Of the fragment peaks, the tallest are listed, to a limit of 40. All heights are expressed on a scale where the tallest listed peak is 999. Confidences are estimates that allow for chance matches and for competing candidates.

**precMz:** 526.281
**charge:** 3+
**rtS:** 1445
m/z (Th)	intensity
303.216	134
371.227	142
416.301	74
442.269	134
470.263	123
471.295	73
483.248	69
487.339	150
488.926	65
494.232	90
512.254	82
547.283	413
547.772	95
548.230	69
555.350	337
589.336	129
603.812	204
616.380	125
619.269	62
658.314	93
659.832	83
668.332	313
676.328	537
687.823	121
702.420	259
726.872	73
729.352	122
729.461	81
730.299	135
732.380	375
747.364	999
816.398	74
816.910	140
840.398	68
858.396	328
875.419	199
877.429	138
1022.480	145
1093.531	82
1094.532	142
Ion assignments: none made
Top candidate: not identified
Observed mass: 1575.821 Da

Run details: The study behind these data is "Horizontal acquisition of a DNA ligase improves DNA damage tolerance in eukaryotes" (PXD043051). The specimen is from Adineta vaga. Sample details: material: whole animal soluble protein extract. The protease used was trypsin. Acquired on timsTOF Pro.